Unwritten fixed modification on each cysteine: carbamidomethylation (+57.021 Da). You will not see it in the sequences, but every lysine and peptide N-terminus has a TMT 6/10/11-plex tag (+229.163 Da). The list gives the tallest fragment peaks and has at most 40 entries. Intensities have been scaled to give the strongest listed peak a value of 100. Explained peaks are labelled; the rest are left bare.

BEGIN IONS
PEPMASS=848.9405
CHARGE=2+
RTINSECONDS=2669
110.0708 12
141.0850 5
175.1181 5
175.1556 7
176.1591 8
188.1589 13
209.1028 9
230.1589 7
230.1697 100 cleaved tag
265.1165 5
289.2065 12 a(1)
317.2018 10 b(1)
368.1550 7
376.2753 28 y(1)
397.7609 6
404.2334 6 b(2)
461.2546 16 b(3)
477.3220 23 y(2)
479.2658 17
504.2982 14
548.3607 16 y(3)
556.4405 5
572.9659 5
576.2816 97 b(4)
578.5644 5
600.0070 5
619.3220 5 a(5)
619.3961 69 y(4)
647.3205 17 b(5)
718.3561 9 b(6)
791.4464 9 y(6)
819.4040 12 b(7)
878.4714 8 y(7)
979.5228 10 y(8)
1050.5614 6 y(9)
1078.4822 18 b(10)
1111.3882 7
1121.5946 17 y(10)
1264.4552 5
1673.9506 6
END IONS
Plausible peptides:
1. SSGN[Deamidated]AATSGN[Deamidated]AATK	99%
Mods: deamidation on N4 and deamidation on N10 | Share of listed intensity explained: 76% | Cleavages seen: 12 of 13 | Organism: Homo sapiens | Residues whose order the peaks leave open: G9-N10

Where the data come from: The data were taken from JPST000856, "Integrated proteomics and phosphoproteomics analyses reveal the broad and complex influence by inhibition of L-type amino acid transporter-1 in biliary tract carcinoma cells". The analysed material came from Homo sapiens. Recorded for this sample: strain: KKU-100; material: biliary tract cancer cells; extract: whole proteome. Peptides were produced with trypsin as the protease. Note that the instrument was Q Exactive.